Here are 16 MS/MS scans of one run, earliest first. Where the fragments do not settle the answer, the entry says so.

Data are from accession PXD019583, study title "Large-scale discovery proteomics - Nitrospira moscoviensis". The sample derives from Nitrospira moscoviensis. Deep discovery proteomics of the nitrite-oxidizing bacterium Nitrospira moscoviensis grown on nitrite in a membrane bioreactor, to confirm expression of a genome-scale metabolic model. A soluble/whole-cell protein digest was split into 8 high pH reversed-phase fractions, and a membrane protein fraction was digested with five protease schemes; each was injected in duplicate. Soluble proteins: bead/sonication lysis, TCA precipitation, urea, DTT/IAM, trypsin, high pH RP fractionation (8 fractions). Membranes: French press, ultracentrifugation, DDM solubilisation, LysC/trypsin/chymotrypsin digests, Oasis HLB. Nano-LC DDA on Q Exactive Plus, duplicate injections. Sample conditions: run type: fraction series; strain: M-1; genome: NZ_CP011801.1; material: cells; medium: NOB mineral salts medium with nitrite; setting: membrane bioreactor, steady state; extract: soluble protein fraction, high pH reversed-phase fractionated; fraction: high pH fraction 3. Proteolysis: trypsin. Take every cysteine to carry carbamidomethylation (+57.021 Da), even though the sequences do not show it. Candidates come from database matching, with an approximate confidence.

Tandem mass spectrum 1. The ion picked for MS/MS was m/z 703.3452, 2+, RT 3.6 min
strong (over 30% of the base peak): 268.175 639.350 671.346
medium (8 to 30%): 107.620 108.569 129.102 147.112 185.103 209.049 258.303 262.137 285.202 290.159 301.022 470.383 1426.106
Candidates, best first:
1. KRPPM(+15.99)AM(+15.99)VNSDK (confidence 90%)
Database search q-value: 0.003 | Order not shown by the fragments: K1-R2, P3-S10
Peak labels: 671.35 -> precursor-CH4SO 2+ | 268.18 -> b2-NH3 | 129.10 -> y1-H2O | 262.14 -> y2 | 147.11 -> y1 | 285.20 -> b2

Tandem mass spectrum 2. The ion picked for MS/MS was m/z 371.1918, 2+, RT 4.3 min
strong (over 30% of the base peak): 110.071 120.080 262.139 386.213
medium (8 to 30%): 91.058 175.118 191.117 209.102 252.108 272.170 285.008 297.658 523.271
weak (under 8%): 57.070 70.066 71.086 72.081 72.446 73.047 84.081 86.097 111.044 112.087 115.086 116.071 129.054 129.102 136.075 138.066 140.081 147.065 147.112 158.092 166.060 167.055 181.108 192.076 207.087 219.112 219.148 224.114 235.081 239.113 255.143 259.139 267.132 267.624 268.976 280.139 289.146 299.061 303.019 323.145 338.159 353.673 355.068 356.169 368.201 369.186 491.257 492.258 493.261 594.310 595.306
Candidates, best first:
1. AHFGPGR (confidence 40%)
2. none of these (confidence 60%)
Peak labels: 120.08 -> immonium F | 110.07 -> immonium H | 386.21 -> y4 | 175.12 -> y1 | 209.10 -> b2 | 369.19 -> y4-NH3 | 70.07 -> immonium P | 356.17 -> b3 | 112.09 -> immonium R-NH3 | 181.11 -> a2 | 338.16 -> b3-H2O | 158.09 -> y1-NH3 | 368.20 -> y4-H2O

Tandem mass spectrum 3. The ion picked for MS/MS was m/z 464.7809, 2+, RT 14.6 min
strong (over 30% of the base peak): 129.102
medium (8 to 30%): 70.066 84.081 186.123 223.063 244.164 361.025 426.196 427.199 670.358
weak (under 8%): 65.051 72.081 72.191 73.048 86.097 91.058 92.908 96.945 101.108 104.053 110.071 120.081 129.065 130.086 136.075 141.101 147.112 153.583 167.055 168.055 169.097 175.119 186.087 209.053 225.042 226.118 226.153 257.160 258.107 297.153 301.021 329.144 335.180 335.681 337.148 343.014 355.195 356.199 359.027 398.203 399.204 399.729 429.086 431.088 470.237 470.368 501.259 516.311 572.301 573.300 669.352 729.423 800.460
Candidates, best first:
1. KANVLLDR (confidence 90%)
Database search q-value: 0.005 | Order not shown by the fragments: N3-V4, L5-D7
Peak labels: 84.08 -> immonium K-NH3 | 297.15 -> b3-NH3 | 175.12 -> y1 | 86.10 -> immonium L/I | 800.46 -> y7 | 72.08 -> immonium V | 101.11 -> a1 | 516.31 -> y4 | 729.42 -> y6

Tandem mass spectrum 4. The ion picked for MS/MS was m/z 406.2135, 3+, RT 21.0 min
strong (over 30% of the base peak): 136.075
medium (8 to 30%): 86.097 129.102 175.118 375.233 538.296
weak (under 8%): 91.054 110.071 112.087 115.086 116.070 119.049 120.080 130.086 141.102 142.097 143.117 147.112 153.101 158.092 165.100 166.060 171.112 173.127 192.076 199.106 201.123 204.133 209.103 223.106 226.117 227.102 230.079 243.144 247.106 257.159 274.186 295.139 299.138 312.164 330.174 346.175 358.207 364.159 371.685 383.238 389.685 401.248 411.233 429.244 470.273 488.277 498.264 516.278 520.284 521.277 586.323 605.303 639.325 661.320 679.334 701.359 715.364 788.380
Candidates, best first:
1. KGGSVSYYTVR (confidence 99%)
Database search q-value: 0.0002 | Order not shown by the fragments: K1-G3
Peak labels: 136.08 -> immonium Y | 375.23 -> y3 | 538.30 -> y4 | 175.12 -> y1 | 516.28 -> b6 | 274.19 -> y2 | 498.26 -> b6-H2O | 701.36 -> y5 | 429.24 -> b5 | 173.13 -> TV-CO internal | 520.28 -> y4-H2O | 312.16 -> b4-H2O | 401.25 -> a5 | 158.09 -> y1-NH3 | 411.23 -> b5-H2O | 330.17 -> b4 | 201.12 -> TV internal | 257.16 -> y2-NH3 | 679.33 -> b7 | 112.09 -> immonium R-NH3 | 488.28 -> a6 | 358.21 -> y3-NH3 | 243.14 -> b3 | 226.12 -> b3-NH3

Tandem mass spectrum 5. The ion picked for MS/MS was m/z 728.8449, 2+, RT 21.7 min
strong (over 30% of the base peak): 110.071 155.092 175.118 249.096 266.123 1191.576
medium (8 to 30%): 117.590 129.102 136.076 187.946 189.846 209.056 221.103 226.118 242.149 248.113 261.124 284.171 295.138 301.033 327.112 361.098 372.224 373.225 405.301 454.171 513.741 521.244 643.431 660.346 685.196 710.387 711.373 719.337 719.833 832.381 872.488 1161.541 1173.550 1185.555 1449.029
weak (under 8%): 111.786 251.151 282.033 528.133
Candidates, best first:
1. HQPYVGDSAFAHK (confidence 90%)
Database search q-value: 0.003 | Order not shown by the fragments: H1-Q2, P3-V5, G6-D7, S8-A11, H12-K13
Peak labels: 110.07 -> immonium H | 266.12 -> b2 | 249.10 -> b2-NH3 | 1191.58 -> y11 | 136.08 -> immonium Y | 129.10 -> y1-H2O | 284.17 -> y2 | 248.11 -> b2-H2O | 660.35 -> y6 | 832.38 -> y8 | 261.12 -> PY internal | 226.12 -> QP internal

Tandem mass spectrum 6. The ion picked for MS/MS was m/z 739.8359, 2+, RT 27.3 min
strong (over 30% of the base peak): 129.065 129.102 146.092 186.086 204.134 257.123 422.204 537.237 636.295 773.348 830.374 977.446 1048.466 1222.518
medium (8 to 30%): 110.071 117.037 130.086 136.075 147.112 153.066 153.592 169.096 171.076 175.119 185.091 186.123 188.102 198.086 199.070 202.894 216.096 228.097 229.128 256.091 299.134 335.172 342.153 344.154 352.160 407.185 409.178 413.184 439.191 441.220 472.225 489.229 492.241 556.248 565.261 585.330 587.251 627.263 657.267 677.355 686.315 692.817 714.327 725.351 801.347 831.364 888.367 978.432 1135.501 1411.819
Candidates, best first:
1. AGQSSAFGHVDSMGK (confidence 99%)
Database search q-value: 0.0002 | Order not shown by the fragments: A1-G2
Peak labels: 204.13 -> y2 | 129.10 -> y1-H2O | 129.07 -> b2 | 830.37 -> y8 | 977.45 -> y9 | 537.24 -> y5 | 186.09 -> GQ internal | 257.12 -> b3 | 422.20 -> y4 | 1048.47 -> y10 | 636.30 -> y6 | 773.35 -> y7 | 147.11 -> y1 | 130.09 -> y1-NH3 | 1135.50 -> y11 | 110.07 -> immonium H | 352.16 -> HVD internal | 198.09 -> QS-H2O internal | 216.10 -> QS internal | 489.23 -> y9 2+ | 335.17 -> y3 | 229.13 -> a3 | 441.22 -> FGHV internal | 344.15 -> b4 | 186.12 -> y2-H2O | 188.10 -> QS-CO internal | 409.18 -> GHVD internal | 342.15 -> FGH internal | 439.19 -> HVDS internal | 413.18 -> b5-H2O | 407.19 -> y8-NH3 2+

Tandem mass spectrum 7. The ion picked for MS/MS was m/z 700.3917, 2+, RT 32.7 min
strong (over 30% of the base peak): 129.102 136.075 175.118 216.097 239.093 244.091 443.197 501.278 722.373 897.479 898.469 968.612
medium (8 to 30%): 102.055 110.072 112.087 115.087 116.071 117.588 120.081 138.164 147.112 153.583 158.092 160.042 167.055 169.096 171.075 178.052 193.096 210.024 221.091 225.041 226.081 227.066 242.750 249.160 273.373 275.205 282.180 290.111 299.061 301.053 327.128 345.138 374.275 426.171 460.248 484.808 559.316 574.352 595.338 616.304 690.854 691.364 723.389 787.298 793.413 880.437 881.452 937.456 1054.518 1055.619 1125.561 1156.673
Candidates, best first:
1. NETSPALIAEVKK (confidence 99%)
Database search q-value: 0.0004 | Order not shown by the fragments: N1-E2, P5-I8
Peak labels: 244.09 -> b2 | 897.48 -> b9 | 968.61 -> y9 | 129.10 -> y1-H2O | 216.10 -> a2 | 226.08 -> b2-H2O | 880.44 -> b9-NH3 | 147.11 -> y1 | 1156.67 -> y11 | 282.18 -> PAL internal | 327.13 -> b3-H2O | 574.35 -> y5 | 1125.56 -> b11 | 102.06 -> immonium E | 595.34 -> PALIAE internal | 484.81 -> y9 2+ | 1055.62 -> y10 | 345.14 -> b3 | 227.07 -> b2-NH3 | 374.28 -> y3 | 275.21 -> y2

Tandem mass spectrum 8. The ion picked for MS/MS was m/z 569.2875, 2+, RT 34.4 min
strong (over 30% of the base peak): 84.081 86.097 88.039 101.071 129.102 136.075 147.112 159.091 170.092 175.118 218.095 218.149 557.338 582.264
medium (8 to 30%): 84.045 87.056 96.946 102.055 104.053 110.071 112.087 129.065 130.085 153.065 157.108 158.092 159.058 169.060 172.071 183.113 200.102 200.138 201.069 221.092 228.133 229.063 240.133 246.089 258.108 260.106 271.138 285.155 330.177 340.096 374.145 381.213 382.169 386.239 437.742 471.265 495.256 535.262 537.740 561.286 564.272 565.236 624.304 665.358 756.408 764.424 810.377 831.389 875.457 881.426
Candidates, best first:
1. NMQVGNIYAK (confidence 99%)
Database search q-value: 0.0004 | Order not shown by the fragments: N1-M2, G5-I7
Peak labels: 136.08 -> immonium Y | 86.10 -> immonium L/I | 129.10 -> y1-H2O | 101.07 -> immonium Q | 218.10 -> a2 | 147.11 -> y1 | 84.08 -> immonium K-NH3 | 218.15 -> y2 | 764.42 -> y7 | 84.05 -> immonium Q-NH3 | 665.36 -> y6 | 381.21 -> y3 | 104.05 -> immonium M | 246.09 -> b2 | 200.14 -> y2-H2O | 374.15 -> b3 | 271.14 -> VGN internal | 130.09 -> y1-NH3 | 285.16 -> QVG internal | 87.06 -> a1 | 875.46 -> y8-NH3 | 229.06 -> b2-NH3

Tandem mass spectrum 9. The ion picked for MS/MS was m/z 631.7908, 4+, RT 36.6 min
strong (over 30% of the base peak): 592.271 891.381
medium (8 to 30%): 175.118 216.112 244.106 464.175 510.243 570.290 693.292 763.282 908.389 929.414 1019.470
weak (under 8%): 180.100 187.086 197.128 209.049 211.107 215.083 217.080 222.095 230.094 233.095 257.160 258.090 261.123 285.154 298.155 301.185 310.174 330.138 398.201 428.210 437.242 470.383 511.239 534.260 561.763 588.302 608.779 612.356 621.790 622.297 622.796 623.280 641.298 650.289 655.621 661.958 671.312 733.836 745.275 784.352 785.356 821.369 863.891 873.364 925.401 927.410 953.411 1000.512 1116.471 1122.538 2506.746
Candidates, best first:
1. GTNGIVPCGTTGESATLSHEEHNR (confidence 90%)
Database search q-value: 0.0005 | Order not shown by the fragments: G1-T2, N3-G4, I5-T10, T11-A15, S18-N23
Peak labels: 592.27 -> y22 4+ | 175.12 -> y1 | 908.39 -> y7 | 285.15 -> NGI internal | 330.14 -> b4 | 784.35 -> y14 2+ | 511.24 -> y8 2+ | 561.76 -> y9 2+

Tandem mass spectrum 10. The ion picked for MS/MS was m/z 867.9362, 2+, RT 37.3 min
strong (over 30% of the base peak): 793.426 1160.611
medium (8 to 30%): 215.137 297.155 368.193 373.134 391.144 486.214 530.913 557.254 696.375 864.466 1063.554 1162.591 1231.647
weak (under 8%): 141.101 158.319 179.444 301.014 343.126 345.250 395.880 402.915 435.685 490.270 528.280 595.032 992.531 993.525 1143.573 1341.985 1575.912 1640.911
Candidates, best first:
1. SSDTLAPAQAPPAAGPAGR (confidence 99%)
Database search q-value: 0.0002 | Order not shown by the fragments: S1-T4, P12-A13, A14-R19
Peak labels: 1160.61 -> y13 | 793.43 -> y9 | 1231.65 -> y14 | 297.16 -> PAQ internal | 864.47 -> y10 | 368.19 -> APAQ internal | 373.13 -> b4-H2O | 391.14 -> b4 | 557.25 -> b6-H2O | 696.38 -> y8 | 486.21 -> b5-H2O | 215.14 -> TL internal | 1063.55 -> y12 | 992.53 -> y11 | 1143.57 -> y13-NH3 | 528.28 -> y6

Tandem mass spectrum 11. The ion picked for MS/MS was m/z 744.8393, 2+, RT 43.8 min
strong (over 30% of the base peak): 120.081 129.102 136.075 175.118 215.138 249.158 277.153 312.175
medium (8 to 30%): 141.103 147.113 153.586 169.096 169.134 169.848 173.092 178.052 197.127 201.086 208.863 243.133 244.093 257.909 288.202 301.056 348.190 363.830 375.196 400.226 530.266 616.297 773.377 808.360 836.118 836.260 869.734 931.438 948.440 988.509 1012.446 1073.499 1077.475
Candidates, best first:
1. YLAEGFQTDM(+15.99)AAR (confidence 90%)
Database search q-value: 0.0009 | Order not shown by the fragments: Y1-L2, G5-F6, Q7-A12
Peak labels: 249.16 -> a2 | 136.08 -> immonium Y | 277.15 -> b2 | 175.12 -> y1 | 120.08 -> immonium F | 1012.45 -> y9 | 400.23 -> y4-CH4SO | 808.36 -> y7 | 348.19 -> b3

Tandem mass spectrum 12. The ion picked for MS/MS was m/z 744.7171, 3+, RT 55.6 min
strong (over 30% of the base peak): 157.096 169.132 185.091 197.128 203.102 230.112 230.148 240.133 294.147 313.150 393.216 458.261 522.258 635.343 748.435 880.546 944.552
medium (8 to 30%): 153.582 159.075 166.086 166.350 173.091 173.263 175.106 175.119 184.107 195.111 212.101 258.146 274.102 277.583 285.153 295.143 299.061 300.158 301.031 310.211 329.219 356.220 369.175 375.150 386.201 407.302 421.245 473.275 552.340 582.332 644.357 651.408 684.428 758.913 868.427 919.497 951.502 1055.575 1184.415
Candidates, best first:
1. GATTGDTLADEKQPVLLEVM(+15.99)K (confidence 90%)
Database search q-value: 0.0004 | Order not shown by the fragments: G1-T3, G5-Q13, P14-V15, M20-K21
Peak labels: 944.55 -> y8 | 880.55 -> y8-CH4SO | 294.15 -> y2 | 748.44 -> y6 | 522.26 -> y4 | 393.22 -> y3 | 230.11 -> b3 | 635.34 -> y5 | 313.15 -> b4-H2O | 458.26 -> y4-CH4SO | 230.15 -> y2-CH4SO | 684.43 -> y6-CH4SO | 310.21 -> PVL internal | 274.10 -> TGD internal | 552.34 -> PVLLE internal | 951.50 -> y17 2+ | 212.10 -> b3-H2O | 919.50 -> y17-CH4SO 2+ | 1055.58 -> y9-NH3 | 651.41 -> PVLLEV internal | 329.22 -> y3-CH4SO | 300.16 -> LAD internal | 375.15 -> TTGD internal | 386.20 -> EKQ internal | 356.22 -> LLE internal

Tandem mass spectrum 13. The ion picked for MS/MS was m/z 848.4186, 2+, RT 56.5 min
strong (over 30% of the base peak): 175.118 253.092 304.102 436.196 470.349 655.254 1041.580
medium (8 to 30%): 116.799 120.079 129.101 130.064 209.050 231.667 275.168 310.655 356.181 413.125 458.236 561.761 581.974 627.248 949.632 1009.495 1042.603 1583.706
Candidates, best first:
1. HDCLEPLGLSVAEGAK (confidence 90%)
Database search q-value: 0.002 | Order not shown by the fragments: H1-D2, L4-E5, P6-S10, V11-E13, G14-K16
Peak labels: 253.09 -> b2 | 1041.58 -> y11 | 655.25 -> b5 | 413.13 -> b3 | 275.17 -> y3 | 129.10 -> y1-H2O | 627.25 -> a5 | 561.76 -> b10 2+

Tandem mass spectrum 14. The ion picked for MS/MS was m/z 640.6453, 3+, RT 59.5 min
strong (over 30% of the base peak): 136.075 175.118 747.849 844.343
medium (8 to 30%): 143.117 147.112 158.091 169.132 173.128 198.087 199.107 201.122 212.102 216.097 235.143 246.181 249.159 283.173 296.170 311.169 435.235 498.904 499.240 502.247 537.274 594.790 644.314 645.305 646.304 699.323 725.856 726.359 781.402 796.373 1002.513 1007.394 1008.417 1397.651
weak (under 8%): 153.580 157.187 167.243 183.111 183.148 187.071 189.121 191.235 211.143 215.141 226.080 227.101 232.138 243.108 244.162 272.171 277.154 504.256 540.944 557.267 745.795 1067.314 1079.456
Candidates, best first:
1. GASLPPPMQDEASHLVDR (confidence 90%)
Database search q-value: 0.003 | Order not shown by the fragments: G1-S3, P7-D17
Peak labels: 747.85 -> y13 2+ | 175.12 -> y1 | 216.10 -> b3 | 796.37 -> y14 2+ | 699.32 -> y12 2+ | 198.09 -> b3-H2O | 1397.65 -> y12 | 158.09 -> y1-NH3 | 311.17 -> b4-H2O

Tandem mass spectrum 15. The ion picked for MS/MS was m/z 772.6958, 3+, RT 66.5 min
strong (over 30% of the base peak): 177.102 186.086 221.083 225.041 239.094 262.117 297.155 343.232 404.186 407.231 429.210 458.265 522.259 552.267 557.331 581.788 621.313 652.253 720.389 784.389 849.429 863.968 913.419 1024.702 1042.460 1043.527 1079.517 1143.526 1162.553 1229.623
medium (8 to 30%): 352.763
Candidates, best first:
1. ADKNVNAGFNAATEEYVDM(+15.99)IK (confidence 90%)
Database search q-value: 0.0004 | Order not shown by the fragments: A1-N4, V5-A12, Y16-V17, M19-K21
Peak labels: 522.26 -> y4 | 1143.53 -> y9 | 720.39 -> y6-CH4SO | 784.39 -> y6 | 1079.52 -> y9-CH4SO | 849.43 -> y7-CH4SO | 407.23 -> y3 | 913.42 -> y7 | 429.21 -> b4 | 1042.46 -> y8 | 297.16 -> b3-H2O | 557.33 -> y5-CH4SO | 343.23 -> y3-CH4SO

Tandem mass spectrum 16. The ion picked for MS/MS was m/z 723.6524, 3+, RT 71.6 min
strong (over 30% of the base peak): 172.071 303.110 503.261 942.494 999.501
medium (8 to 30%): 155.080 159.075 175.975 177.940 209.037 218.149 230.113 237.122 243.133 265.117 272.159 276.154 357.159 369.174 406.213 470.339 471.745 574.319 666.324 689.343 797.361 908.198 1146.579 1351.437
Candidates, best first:
1. SAIEGETYEYTQMYPGMAK (confidence 90%)
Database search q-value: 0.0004 | Order not shown by the fragments: S1-A2, E4-Q12, G16-M17, A18-K19
Peak labels: 503.26 -> y5 | 666.32 -> y6 | 797.36 -> y7 | 357.16 -> PGMA internal | 218.15 -> y2 | 272.16 -> b3 | 159.08 -> b2 | 406.21 -> y4